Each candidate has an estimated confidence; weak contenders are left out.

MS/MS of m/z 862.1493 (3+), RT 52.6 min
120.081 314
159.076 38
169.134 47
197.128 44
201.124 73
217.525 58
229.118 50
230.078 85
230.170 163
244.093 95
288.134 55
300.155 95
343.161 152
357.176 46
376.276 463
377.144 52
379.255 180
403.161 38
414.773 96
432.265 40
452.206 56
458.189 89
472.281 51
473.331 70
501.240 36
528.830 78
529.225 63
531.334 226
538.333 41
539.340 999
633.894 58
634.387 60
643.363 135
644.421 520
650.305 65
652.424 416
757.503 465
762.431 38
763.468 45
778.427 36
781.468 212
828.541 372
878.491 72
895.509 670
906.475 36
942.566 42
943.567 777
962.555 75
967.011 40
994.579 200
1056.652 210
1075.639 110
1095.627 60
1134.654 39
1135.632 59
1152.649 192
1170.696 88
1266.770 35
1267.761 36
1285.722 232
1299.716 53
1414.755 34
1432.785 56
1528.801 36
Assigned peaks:
y(1) 376.276
y(2) 539.340
y(3) 652.424
y(4) 781.468
y(5) 895.509
y(6) 994.579
y(7) 1095.627
y(8) 1152.649
y(9) 1299.716
y(10) 1414.755
b(2) 432.265
b(3) 531.334
b(4) 644.421
b(5) 757.503
b(6) 828.541
b(7) 943.567
b(8) 1056.652
b(9) 1170.696
b(10) 1285.722
b(11) 1432.785
y(5)-NH3 878.491
y(8)-NH3 1135.632
GT internal 159.076
TV internal 201.124
DI internal 229.118
ND internal 230.078
NE internal 244.093
LAD internal 300.155
DIN internal 343.161
NEI internal 357.176
NDF internal 377.144
DIND internal 458.189
F immonium 120.081
tag ion 230.170
Peptide: [TMT6plex]-TTVLLADINDFGTVNEIYK[TMT6plex]
Reliability: 99%
Mass error: +2.3 ppm | Cleavages seen: 17 of 18 | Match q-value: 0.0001 | Neutral mass: 2583.426 Da | Stretches of unproven order: T1-T2

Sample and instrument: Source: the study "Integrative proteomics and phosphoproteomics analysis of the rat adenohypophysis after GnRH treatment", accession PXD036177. The material is from Rattus norvegicus. Digestion protease: trypsin. Recorded with HCD fragmentation (instrument: Q Exactive HF).